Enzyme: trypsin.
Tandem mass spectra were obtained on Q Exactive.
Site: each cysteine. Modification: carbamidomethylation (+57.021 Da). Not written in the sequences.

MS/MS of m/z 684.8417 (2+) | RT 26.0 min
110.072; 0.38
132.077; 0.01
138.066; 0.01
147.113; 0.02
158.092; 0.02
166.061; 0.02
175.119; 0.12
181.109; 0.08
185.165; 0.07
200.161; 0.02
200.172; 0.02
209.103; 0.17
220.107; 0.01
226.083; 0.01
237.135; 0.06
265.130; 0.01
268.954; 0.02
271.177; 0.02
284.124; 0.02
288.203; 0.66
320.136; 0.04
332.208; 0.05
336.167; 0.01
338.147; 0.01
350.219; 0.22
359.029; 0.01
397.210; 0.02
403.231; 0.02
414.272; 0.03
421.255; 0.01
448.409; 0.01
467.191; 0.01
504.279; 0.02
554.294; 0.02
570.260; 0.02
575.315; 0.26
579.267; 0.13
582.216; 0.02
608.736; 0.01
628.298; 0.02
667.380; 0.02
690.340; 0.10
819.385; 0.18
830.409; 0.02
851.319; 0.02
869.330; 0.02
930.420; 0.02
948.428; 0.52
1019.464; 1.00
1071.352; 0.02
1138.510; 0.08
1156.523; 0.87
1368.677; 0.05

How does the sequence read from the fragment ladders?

Neutral precursor mass: 1367.669 Da, from m/z 684.8417 at charge 2+.

From the C-terminus, the y series, with water plus one proton (19.018) as its origin:
y1 175.119: +156.101 = R
y2 288.203: +113.084 = L/I
y4 504.279: +216.076 = tentatively D + T, or E + S, order unknown
y5 575.315: +71.036 = A
y6 690.340: +115.025 = D
y7 819.385: +129.045 = E
y8 948.428: +129.043 = E
y9 1019.464: +71.036 = A
y10 1156.523: +137.059 = H
Gap between the last y ion and the whole peptide (MH+): 212.15 = tentatively L/I + V, order unknown

Start at 1.007 (a proton) and follow the b series from the N-terminus:
b ion 350.219: +349.212 = residues left unassigned
b ion 421.255: +71.036 = A

So far the sequence reads [gap 212.15]HAEEDA[gap 216.076]LR, with masses in place of the unread parts. Read L as L or I.

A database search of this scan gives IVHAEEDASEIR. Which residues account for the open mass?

212.15 = IV (calculated 212.152)
216.076 = SE (calculated 216.075)
The whole peptide comes to 1367.668 Da, against 1367.669 measured.

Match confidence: confident
Fragment matches:
mz,ion
175.12,y1
288.20,y2
504.28,y4
575.32,y5
690.34,y6
819.39,y7
948.43,y8
1019.46,y9
1156.52,y10
628.30,y11++
350.22,b3
421.26,b4
158.09,y1-NH3
271.18,y2-NH3
930.42,y8-H2O
1138.51,y10-H2O
332.21,b3-H2O
185.17,a2
1368.68,parent
181.11,internal HA-CO
209.10,internal HA
237.14,internal VH
320.14,internal HAE-H2O
338.15,internal HAE
467.19,internal HAEE
110.07,imm H